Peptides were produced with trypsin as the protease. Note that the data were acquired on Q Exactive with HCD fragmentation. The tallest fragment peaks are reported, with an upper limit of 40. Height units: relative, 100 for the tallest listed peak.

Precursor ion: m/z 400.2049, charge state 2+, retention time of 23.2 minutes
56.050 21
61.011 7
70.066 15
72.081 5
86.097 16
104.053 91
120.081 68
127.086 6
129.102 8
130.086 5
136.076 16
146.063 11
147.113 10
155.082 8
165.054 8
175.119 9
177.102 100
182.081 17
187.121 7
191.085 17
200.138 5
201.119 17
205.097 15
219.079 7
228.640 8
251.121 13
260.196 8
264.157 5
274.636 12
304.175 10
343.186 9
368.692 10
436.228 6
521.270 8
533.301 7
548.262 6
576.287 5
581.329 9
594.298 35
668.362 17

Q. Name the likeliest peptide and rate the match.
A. MSSSFLK
How sure: 90%

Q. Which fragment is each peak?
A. {"104.053": "immonium M", "120.081": "immonium F", "668.362": "y(6)", "191.085": "a(2)", "86.097": "immonium L/I", "147.113": "y(1)", "581.329": "y(5)", "260.196": "y(2)", "129.102": "y(1)-H2O", "219.079": "b(2)", "130.086": "y(1)-NH3"}

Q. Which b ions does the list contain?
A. b2.

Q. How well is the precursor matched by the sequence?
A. The theoretical m/z is 400.2046, which gives an error of +0.8 ppm.